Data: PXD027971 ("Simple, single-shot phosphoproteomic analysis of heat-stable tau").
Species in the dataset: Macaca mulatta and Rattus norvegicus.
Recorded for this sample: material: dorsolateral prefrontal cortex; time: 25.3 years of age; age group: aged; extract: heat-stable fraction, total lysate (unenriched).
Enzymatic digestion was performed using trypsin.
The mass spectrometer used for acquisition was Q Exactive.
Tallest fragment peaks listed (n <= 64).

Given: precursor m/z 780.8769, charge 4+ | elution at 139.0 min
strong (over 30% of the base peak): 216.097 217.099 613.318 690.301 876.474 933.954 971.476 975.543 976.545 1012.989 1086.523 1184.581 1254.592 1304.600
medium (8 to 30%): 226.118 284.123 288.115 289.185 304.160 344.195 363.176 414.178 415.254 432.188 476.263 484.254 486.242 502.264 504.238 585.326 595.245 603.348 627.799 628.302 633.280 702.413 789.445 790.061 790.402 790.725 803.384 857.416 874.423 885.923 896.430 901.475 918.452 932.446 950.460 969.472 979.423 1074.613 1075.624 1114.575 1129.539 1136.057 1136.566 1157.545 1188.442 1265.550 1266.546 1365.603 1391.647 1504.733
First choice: LCSQYGTPVFSAPGHALHPGEPALGEAEER, very strong
PTMs: none
Explained intensity: 62%
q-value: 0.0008
Precursor neutral mass: 3119.478 Da
Residues the ladder does not order: L1-C2, S3-Q4, G6-T7, P13-A16, G20-E21, A27-E28, E29-R30
Annotation:
* 216.097 = internal SQ
* 217.099 = b2
* 226.118 = internal APG
* 284.123 = internal PGE
* 304.160 = y2
* 344.195 = internal PVF
* 363.176 = internal APGH
* 414.178 = b4-18
* 432.188 = b4
* 476.263 = internal PGHAL
* 486.242 = y9^2
* 502.264 = internal PVFSA
* 504.238 = y4
* 595.245 = b5
* 613.318 = internal PGHALH
* 627.799 = y12^2
* 628.302 = y12^2 M+1
* 633.280 = y5
* 690.301 = y6
* 790.061 = y23^3
* 790.402 = y23^3 M+1
* 803.384 = y7
* 874.423 = y8
* 933.954 = b18^2
* 969.472 = y19^2
* 971.476 = y9
* 1012.989 = y20^2
* 1086.523 = y21^2
* 1136.057 = y22^2
* 1136.566 = y22^2 M+1
* 1157.545 = y11
* 1184.581 = y23^2
* 1254.592 = b12
* 1391.647 = y13
* 1504.733 = y14